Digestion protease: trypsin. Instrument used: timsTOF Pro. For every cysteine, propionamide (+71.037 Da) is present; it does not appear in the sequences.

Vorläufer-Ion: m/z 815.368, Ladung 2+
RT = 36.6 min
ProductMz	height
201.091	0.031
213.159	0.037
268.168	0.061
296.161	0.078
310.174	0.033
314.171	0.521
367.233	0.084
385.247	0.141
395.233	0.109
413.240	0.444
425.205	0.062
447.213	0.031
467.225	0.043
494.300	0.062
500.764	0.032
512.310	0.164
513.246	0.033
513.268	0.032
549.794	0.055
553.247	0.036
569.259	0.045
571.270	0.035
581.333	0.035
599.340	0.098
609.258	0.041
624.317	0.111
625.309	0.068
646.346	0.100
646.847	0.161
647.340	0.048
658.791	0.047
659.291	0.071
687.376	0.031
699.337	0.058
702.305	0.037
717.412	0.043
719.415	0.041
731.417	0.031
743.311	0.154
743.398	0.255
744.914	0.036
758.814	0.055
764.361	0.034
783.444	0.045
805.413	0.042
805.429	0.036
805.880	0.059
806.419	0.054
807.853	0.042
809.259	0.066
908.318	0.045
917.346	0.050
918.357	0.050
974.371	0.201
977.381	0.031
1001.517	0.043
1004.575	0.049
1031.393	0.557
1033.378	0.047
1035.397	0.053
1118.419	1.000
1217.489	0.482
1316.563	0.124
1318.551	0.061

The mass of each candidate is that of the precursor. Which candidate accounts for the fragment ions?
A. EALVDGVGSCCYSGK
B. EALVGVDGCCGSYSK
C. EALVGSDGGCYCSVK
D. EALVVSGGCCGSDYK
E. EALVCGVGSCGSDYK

D.

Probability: 0.99
Peaks accounted for:
310.174,y(2)
425.205,y(3)
569.259,y(5)
743.311,y(6)
917.346,y(7)
974.371,y(8)
1031.393,y(9)
1118.419,y(10)
1217.489,y(11)
609.258,y(11) 2+
1316.563,y(12)
658.791,y(12) 2+
201.091,b(2)
314.171,b(3)
413.240,b(4)
512.310,b(5)
599.340,b(6)
296.161,b(3)-H2O
395.233,b(4)-H2O
494.300,b(5)-H2O
581.333,b(6)-H2O
385.247,a(4)
213.159,internal-LV
659.291,y(12) 2+ M+1
918.357,y(7) M+1